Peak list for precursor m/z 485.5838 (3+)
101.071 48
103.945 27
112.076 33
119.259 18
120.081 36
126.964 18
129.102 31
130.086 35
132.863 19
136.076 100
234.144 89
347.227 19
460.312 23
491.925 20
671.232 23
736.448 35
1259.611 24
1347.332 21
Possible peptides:
1) TTDDGTQYLLISK, 0.90
PTMs: none; Formula: C63H103N15O24; Monoisotopic mass: 1453.7300 Da; Precursor error: -0.3 ppm; Intensity explained: 61%; Cleavages seen: 4 of 12; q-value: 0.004; Species: Flavobacterium johnsoniae; Measured neutral mass: 1453.730 Da; Residues whose order the peaks leave open: T1-Q7, Y8-L9, S12-K13
Ion assignments: 101.071: Imm-Q, 129.102: y(1)-H2O, 130.086: y(1)-NH3, 136.076: Imm-Y, 234.144: y(2), 347.227: y(3), 460.312: y(4), 736.448: y(6)

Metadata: The sample originates from Flavobacterium johnsoniae. Experimental condition: strain: CJ1827 (streptomycin-resistant derivative of ATCC 17061); material: cell lysate; medium: Casitone Yeast Extract (CYE); extract: anti-GFP co-immunoprecipitation after DSSO cross-linking. Digestion of the proteins employed trypsin. The instrument was Q Exactive Plus. Peaks come from MaxQuant's processed lists, in which most multiply charged fragments are given as 1+.